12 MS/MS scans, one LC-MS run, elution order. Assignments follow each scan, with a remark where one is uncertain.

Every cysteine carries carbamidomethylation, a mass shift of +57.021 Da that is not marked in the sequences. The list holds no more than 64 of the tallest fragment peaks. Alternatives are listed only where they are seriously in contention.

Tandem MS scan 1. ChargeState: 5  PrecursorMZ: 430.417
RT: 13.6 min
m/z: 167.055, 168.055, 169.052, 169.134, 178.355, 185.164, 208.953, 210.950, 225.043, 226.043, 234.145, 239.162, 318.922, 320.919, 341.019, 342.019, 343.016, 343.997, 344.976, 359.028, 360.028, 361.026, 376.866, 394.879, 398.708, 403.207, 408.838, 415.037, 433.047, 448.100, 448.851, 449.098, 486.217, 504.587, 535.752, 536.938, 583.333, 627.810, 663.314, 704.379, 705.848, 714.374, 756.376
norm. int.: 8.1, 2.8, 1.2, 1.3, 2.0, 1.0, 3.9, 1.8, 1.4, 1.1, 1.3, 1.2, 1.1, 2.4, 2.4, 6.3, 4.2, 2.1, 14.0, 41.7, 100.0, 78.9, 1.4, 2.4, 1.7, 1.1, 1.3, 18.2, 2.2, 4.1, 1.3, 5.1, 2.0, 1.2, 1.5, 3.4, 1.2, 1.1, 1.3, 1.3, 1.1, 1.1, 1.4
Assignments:
- y2, 234.15
- y6, 704.38
- y13-NH3²⁺, 756.38
Putative peptide: ASADKFHHM(+15.99)FAGKPHHVSK (0.60)

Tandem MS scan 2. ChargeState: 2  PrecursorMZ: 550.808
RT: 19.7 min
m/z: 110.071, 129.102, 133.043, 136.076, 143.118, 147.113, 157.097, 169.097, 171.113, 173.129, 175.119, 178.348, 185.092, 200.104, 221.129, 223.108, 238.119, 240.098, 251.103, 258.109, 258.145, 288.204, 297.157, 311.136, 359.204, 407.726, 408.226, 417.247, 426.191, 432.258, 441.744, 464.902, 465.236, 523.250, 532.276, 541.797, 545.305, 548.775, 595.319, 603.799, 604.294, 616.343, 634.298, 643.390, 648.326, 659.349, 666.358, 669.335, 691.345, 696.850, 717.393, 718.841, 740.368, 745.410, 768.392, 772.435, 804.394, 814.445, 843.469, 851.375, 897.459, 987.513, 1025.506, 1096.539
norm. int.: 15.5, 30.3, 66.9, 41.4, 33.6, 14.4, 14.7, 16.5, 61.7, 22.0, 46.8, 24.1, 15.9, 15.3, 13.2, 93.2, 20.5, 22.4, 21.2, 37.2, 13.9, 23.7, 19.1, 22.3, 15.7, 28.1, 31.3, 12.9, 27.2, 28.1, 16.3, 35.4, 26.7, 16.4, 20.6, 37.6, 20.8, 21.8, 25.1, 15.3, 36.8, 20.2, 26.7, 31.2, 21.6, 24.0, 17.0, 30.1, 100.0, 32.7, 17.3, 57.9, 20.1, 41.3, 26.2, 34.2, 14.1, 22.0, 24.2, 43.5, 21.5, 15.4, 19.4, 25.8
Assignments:
- y1, 175.12
- y6, 643.39
- y7, 772.44
- y9, 987.51
- y8-H2O²⁺, 441.74
- a2, 173.13
- p-H2O²⁺, 541.80
Putative peptide: LSQEGAIINR (0.90)
PTMs: none; Elemental formula: C46H81N15O16
Apparently also in the isolation window: VASPAQAQEVHDELR (3+), giving b2 171.11, b3 258.15, y2 288.20, y3 417.25, y4 532.28, y5 669.34, y8 1025.51, y9 1096.54

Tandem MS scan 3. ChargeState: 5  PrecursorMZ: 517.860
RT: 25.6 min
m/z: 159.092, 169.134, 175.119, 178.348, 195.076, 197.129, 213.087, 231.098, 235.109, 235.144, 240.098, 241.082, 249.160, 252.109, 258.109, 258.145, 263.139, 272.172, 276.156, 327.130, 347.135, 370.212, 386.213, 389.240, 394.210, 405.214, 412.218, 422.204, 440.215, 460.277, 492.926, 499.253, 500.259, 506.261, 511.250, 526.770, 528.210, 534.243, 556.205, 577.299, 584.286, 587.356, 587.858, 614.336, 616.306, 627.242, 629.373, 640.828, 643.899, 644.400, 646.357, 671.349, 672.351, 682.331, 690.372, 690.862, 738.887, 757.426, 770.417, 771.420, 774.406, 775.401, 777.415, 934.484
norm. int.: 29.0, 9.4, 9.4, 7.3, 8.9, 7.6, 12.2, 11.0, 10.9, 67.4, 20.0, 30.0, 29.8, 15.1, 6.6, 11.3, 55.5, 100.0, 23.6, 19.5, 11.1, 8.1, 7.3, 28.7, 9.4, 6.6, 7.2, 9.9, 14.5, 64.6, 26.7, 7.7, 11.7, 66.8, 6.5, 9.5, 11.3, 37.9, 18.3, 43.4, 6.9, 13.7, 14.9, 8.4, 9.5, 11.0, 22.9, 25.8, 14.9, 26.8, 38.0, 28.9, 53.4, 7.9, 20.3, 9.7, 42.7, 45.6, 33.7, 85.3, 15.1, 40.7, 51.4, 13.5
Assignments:
- y9²⁺, 526.77
- y10²⁺, 584.29
- y11²⁺, 640.83
- y13²⁺, 738.89
- y13³⁺, 492.93
- y14²⁺, 774.41
- b2, 252.11
- b5, 534.24
Putative peptide: NHPGQIGNGYAPVLDCHTSHIAVK (0.90)
PTMs: only the fixed ones; Elemental formula: C112H173N35O34S
Apparently also in the isolation window: EEEWALEK (2+), giving y2 276.16, y3 389.24, y4 460.28, y5 646.36, y6 775.40

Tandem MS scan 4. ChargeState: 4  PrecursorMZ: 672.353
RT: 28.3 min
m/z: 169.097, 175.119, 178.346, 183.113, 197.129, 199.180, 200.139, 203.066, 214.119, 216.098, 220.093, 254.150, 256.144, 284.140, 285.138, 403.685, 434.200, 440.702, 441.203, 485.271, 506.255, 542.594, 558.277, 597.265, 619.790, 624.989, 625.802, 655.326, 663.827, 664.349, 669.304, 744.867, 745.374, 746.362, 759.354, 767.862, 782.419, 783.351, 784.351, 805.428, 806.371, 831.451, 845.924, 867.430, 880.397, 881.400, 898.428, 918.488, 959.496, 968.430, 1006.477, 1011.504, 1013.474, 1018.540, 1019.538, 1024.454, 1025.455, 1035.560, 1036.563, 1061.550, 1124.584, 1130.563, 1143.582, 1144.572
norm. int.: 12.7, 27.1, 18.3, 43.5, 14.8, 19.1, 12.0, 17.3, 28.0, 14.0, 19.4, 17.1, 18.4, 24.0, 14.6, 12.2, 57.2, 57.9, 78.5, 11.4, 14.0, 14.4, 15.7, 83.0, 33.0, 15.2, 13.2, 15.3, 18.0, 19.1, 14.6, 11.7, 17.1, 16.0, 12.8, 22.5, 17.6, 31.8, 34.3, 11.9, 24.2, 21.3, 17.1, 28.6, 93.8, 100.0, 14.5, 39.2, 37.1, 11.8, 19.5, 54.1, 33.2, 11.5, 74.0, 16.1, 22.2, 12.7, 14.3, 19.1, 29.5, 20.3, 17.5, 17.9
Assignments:
- y6, 669.30
- y7²⁺, 403.69
- y9, 1006.48
- y14²⁺, 744.87
- b8, 805.43
- b16-H2O²⁺, 782.42
- a2, 183.11
- y14²⁺ iso1, 745.37
Putative peptide: (-17.03)-QVIRPGNGPKPAPGQTVTVHCTGFGK (0.60)

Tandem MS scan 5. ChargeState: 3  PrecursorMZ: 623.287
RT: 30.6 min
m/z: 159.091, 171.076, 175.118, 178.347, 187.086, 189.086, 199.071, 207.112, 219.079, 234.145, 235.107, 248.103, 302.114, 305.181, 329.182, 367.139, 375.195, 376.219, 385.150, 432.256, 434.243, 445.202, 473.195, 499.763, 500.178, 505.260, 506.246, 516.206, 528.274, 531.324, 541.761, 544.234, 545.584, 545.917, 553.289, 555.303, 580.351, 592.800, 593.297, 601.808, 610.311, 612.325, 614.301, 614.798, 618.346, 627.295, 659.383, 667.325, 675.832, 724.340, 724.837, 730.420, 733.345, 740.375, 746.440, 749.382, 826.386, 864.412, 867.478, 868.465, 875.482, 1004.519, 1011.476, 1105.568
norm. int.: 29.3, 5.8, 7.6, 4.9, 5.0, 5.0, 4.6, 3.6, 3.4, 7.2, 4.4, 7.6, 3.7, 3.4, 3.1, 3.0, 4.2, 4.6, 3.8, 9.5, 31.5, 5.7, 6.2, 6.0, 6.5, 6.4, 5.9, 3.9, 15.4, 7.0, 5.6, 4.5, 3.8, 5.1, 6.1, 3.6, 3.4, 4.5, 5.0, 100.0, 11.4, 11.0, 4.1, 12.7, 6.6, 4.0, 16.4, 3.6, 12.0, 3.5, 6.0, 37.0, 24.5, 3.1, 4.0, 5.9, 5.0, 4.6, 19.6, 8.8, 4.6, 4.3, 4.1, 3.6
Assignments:
- y2, 234.15
- y3, 305.18
- y4, 376.22
- y5, 505.26
- y6, 618.35
- y7, 746.44
- y8, 875.48
- y9, 1004.52
- y10, 1105.57
- y10²⁺, 553.29
- y11²⁺, 610.31
- y12²⁺, 675.83
- y13²⁺, 733.35
- y14²⁺, 826.39
- y13-H2O²⁺, 724.34
- y13-NH3²⁺, 724.84
- b2-H2O, 199.07
- b3-H2O, 385.15
- b4-H2O, 500.18
- a2, 189.09
- int WD, 302.11
- imm(W), 159.09
Putative peptide: ESWDMNTEEKIEAASK (0.99)
PTMs: none; Elemental formula: C78H122N20O31S

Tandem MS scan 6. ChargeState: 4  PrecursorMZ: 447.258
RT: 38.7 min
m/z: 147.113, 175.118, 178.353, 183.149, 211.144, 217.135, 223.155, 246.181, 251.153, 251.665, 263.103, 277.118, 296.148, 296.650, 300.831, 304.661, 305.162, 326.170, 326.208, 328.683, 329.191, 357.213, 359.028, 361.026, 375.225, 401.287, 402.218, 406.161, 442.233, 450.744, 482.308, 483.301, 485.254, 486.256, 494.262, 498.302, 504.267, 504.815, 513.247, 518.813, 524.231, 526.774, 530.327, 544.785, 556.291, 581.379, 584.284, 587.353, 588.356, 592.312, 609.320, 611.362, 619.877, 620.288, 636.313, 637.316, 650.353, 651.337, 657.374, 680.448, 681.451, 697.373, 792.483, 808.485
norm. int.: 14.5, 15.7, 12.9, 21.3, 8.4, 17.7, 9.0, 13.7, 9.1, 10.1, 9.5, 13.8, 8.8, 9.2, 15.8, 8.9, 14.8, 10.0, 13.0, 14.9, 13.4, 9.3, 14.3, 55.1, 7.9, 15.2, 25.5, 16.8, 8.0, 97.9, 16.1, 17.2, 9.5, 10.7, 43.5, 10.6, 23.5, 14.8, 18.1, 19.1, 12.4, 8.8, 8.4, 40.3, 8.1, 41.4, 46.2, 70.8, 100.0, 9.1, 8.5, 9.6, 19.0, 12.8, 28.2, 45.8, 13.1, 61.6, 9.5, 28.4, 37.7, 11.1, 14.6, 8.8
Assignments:
- y1, 147.11
- y2, 246.18
- y3, 375.23
- y4, 504.27
- y5, 651.34
- y5²⁺, 326.17
- b5, 498.30
- b9²⁺, 483.30
- b10²⁺, 518.81
- y3-H2O, 357.21
- y4-H2O, 486.26
- y7-H2O²⁺, 402.22
Putative peptide: KINAAKPIEAVFEEVK (0.99)
PTMs: none; Elemental formula: C82H136N20O24
Apparently also in the isolation window: HIDFALTSPFGGGRPGR (4+), giving y1 175.12, b2 251.15, y3 329.19, b4 513.25, b5 584.28, b6 697.37

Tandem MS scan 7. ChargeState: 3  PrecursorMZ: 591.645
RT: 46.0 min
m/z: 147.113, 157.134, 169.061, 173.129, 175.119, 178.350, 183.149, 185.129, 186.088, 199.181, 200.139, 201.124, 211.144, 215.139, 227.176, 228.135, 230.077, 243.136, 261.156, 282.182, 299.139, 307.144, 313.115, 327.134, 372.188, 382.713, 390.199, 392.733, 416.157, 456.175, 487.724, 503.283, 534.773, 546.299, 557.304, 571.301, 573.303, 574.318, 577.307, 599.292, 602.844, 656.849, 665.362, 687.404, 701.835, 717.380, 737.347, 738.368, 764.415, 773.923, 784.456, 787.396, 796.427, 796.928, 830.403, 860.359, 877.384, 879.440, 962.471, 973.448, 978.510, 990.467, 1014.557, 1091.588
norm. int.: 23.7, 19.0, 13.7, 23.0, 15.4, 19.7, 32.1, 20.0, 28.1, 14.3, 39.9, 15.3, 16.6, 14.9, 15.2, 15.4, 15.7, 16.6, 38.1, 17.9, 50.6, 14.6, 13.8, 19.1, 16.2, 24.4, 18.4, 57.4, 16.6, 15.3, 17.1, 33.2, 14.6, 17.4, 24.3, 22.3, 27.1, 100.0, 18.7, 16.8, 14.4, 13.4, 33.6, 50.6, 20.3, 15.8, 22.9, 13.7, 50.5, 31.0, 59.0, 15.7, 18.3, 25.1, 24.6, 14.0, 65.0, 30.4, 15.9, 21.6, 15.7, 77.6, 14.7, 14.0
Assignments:
- y1, 175.12
- y5, 557.30
- y9, 1014.56
- y10²⁺, 573.30
- y12²⁺, 665.36
- b2, 230.08
- y12-NH3²⁺, 656.85
- b3-H2O, 313.12
Putative peptide: DNTIAIMLDTKGPEVR (0.85)
PTMs: none; Elemental formula: C75H129N21O26S
Apparently also in the isolation window: YYEIILVDPAHNAVR (3+), giving b2 327.13, b3 456.18, y7 764.42, y8 879.44, y9 978.51, y10 1091.59

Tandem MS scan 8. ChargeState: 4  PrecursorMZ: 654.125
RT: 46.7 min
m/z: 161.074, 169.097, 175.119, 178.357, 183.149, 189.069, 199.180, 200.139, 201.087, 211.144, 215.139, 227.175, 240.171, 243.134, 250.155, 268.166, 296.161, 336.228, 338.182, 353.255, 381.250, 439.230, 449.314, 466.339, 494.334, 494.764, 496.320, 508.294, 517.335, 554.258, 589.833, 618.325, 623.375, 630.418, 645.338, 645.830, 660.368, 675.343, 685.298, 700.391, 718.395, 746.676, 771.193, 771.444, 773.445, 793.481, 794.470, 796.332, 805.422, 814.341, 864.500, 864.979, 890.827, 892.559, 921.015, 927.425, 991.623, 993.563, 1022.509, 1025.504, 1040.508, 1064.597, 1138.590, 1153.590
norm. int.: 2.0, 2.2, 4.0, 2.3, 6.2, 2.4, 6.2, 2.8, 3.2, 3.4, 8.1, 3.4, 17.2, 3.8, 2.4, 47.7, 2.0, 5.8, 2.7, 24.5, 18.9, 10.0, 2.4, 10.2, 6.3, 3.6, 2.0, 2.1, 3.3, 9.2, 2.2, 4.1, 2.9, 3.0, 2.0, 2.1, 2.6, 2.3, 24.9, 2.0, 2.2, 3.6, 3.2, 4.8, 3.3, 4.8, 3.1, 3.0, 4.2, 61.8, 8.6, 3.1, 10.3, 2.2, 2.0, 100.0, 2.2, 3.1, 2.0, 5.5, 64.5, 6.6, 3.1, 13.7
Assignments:
- y6, 660.37
- y7, 773.45
- y9²⁺, 508.29
- b2, 200.14
- b17²⁺, 921.02
- b4-H2O, 439.23
Putative peptide: AKEQVVAGTLHHLTLEILEAGQKK (0.60)
Apparently also in the isolation window: GPIILEMDTYR (2+), giving y1 175.12, b3 268.17, y2 338.18, b4 381.25, b5 494.33, y4 554.26, b6 623.38, y5 685.30, y6 814.34, y7 927.43, y8 1040.51, y9 1153.59

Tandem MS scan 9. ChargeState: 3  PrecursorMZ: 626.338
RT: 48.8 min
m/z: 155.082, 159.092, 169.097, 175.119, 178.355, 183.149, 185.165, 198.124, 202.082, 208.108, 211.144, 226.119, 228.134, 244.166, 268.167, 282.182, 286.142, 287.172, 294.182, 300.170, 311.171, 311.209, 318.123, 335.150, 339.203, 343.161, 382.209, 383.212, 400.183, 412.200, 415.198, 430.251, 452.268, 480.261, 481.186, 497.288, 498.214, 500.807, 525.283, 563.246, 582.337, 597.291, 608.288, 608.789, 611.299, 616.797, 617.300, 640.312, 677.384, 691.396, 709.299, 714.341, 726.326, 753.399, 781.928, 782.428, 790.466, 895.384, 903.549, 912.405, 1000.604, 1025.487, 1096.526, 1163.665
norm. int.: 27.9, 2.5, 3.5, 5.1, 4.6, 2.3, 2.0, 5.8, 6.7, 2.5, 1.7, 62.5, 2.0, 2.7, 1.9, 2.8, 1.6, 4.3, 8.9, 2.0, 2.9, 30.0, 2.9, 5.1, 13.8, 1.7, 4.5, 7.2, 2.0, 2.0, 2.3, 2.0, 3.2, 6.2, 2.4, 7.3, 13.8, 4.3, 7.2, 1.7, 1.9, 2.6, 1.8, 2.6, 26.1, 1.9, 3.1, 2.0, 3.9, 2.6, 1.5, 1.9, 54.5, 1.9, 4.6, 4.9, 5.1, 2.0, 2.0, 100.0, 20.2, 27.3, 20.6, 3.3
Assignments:
- y1, 175.12
- y4²⁺, 287.17
- y9, 1163.67
- y9²⁺, 582.34
- b6, 714.34
Putative peptide: (+42.01)-MAEIINNSYILERLR (0.55); alternatively TDTLVSIIERCKAVDR picked at isotope +1 (0.05)
More than one sequence is compatible with the scan.
Apparently also in the isolation window: GPALWDIYCR (2+), giving b2 155.08, b3 226.12, y2 335.15, b4 339.20, y3 498.21, b5 525.28, y4 611.30, b6 640.31, y5 726.33, b7 753.40, y6 912.41, y7 1025.49, y8 1096.53

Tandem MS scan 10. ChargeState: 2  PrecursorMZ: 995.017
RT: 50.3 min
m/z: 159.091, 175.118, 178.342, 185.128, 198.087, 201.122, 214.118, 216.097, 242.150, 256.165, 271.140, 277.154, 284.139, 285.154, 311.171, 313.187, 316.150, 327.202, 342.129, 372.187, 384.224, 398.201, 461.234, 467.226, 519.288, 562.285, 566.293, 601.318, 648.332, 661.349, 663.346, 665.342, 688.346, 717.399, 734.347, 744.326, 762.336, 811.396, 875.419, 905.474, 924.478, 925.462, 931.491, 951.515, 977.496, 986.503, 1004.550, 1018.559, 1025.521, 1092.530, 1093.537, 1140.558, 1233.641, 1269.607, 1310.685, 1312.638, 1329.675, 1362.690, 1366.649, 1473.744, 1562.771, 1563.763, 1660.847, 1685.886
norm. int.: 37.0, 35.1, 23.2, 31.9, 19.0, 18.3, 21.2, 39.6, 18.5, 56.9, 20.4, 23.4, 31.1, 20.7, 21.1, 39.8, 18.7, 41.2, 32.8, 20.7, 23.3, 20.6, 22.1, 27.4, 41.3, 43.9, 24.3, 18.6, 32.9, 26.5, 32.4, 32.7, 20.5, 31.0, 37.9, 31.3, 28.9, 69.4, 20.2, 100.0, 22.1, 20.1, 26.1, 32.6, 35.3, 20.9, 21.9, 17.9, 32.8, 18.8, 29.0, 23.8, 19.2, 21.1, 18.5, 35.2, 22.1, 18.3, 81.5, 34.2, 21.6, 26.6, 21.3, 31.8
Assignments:
- y4, 461.23
- y5, 562.29
- y6, 661.35
- y8, 905.47
- y9, 1018.56
- y11, 1233.64
- y12, 1362.69
- y14, 1562.77
- b2, 185.13
- b3, 256.17
- b4, 327.20
- y3-H2O, 372.19
- y13-H2O, 1473.74
- int AAA, 214.12
- int AAV, 242.15
- int AAAV, 313.19
- y14 iso1, 1563.76
Putative peptide: IAAAVAEETNLPFVTAENK picked at isotope +1 (0.90)
PTMs: none; Elemental formula: C88H142N22O30
Apparently also in the isolation window: GVNPWIEVDGGVTPANAYK (2+), giving b3 271.14, y5 566.29, y6 663.35, y11 1092.53

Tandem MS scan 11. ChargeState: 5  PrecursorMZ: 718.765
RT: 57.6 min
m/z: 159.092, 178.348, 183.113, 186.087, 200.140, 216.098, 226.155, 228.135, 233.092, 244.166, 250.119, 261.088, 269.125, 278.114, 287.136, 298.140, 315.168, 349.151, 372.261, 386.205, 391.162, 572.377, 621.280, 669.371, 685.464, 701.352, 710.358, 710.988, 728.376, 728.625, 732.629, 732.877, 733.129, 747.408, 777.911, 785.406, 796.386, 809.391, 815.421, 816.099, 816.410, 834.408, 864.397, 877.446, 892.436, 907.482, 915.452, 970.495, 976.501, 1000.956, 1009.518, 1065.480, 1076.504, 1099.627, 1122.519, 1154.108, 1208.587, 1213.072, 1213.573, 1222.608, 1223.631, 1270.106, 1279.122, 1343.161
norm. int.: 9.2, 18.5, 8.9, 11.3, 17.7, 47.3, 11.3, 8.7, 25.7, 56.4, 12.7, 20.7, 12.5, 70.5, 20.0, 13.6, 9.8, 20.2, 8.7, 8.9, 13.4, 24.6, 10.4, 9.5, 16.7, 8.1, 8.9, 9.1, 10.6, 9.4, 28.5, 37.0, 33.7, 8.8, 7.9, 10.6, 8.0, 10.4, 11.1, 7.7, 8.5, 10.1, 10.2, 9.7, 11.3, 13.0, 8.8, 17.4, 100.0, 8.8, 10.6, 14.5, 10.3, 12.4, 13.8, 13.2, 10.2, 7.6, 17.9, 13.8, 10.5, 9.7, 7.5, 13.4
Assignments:
- y2, 244.17
- y3, 372.26
- y5, 572.38
- y6, 685.46
- y10, 1099.63
- y12²⁺, 669.37
- y16²⁺, 907.48
- y20²⁺, 1154.11
- y21³⁺, 815.42
- y22³⁺, 877.45
- y25³⁺, 976.50
- y26³⁺, 1009.52
- b2, 278.11
- b3, 349.15
- y2-H2O, 226.16
- b2-NH3, 261.09
- a2, 250.12
- int ASQ-H2O, 269.13
- int ASQ, 287.14
- int PAE, 298.14
- int SQV, 315.17
- int ASQV, 386.21
- int PAEWH, 621.28
- imm(W), 159.09
Putative peptide: YNASQVPAEWHGWLHFITDHTGDELLSLKPK (0.90)
PTMs: none; Elemental formula: C166H241N43O47; Taxon: Arabidopsis thaliana

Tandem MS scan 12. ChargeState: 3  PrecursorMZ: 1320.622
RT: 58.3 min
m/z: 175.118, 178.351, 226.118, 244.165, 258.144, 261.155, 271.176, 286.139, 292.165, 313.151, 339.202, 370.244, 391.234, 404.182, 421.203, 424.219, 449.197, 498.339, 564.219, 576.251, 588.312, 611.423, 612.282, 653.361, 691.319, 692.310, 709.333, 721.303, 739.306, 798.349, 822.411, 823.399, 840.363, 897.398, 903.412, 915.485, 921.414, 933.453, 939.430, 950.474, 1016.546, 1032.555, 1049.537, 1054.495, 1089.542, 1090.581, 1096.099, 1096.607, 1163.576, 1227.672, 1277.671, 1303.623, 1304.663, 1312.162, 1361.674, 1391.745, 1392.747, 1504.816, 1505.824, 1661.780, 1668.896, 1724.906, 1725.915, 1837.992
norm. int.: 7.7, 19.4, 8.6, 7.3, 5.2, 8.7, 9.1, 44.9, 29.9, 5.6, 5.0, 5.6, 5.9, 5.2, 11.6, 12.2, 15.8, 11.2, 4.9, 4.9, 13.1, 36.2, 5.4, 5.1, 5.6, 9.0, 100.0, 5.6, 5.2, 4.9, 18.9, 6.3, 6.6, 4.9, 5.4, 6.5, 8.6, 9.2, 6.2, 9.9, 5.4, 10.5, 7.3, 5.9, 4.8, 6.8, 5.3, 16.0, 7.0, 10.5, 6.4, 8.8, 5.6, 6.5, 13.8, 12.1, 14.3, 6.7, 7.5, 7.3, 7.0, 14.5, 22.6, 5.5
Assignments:
- y2, 261.16
- y3, 424.22
- y5, 612.28
- y6, 709.33
- y7, 822.41
- y8, 950.47
- y9, 1049.54
- y10, 1163.58
- y12, 1361.67
- y15, 1661.78
- b6, 576.25
- b7, 739.31
- b8, 840.36
- b9, 939.43
- y6-NH3, 692.31
- y8-NH3, 933.45
- b7-H2O, 721.30
- b9-H2O, 921.41
- int NPT, 313.15
- int QLP, 339.20
- int PTNVQL, 653.36
Putative peptide: MGGTTQYTVNNQM(+15.99)VNATLMNIADNPTNVQLPGMYNK (0.50); alternatively MGGTTQYTVNNQMVNATLM(+15.99)NIADNPTNVQLPGMYNK (0.40)
The fragments leave the site open.
Apparently also in the isolation window: ADVYKPQLGYISTLNSYDLPILR (2+), giving y1 175.12, b3 286.14, y4 498.34, y5 611.42, y9 1090.58, y12 1391.75, y16 1837.99

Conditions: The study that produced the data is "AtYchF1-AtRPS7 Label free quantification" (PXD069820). The specimen is from Arabidopsis thaliana. Proteolysis: trypsin. Instrument and fragmentation method: Orbitrap Fusion Lumos, HCD.